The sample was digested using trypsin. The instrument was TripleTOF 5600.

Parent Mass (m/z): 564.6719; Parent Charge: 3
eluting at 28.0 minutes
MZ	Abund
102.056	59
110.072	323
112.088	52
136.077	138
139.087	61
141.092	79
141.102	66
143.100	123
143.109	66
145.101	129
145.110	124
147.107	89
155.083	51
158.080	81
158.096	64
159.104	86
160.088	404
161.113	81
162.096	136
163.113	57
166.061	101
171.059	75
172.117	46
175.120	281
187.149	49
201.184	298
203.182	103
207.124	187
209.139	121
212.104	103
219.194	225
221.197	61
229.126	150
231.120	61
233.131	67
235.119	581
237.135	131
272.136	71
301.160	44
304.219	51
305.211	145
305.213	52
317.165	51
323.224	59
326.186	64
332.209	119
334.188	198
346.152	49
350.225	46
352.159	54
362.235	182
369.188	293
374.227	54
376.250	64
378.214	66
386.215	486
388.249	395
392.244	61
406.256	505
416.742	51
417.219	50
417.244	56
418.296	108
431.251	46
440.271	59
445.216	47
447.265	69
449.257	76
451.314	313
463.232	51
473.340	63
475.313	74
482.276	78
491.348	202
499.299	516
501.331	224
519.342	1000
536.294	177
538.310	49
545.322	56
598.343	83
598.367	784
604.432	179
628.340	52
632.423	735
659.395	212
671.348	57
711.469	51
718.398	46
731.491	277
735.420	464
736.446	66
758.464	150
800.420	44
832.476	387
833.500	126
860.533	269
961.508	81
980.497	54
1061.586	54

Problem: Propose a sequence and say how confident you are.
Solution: (itraq8)-TLIVEPHVIPNR (99%)

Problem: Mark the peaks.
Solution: b2 = 519.342, y5 = 598.367, b3 = 632.423, internal PH = 235.119, y4 = 499.299, b1 = 406.256, y3 = 386.215, y6 = 735.420, y7 = 832.476, imm. H = 110.072, y3-NH3 = 369.188, y1 = 175.120, b4 = 731.491, b5 = 860.533, b2-H2O = 501.331, a2 = 491.348, internal PHV = 334.188, internal PH-CO = 207.124, a3 = 604.432, intact tag = 305.211, internal HV = 237.135, internal HV-CO = 209.139, internal PN = 212.104, y8 = 961.508, y4-NH3 = 482.276, y2-NH3 = 272.136, imm. E = 102.056, y7++ = 416.742, y6-NH3 = 718.398

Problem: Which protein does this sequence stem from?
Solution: RNA helicase aquarius (Aqr, Q8CFQ3), residues 776 to 787.

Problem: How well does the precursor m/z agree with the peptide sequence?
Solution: Referenced to the computed m/z of 564.6752, the error is -5.8 ppm.

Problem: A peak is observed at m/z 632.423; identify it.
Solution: The ion b3 gives the peak at m/z 632.423; it corresponds to the first 3 residues (TLI), charge 1+.

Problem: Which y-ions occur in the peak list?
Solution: y1, y3, y4, y5, y6, y7 and y8.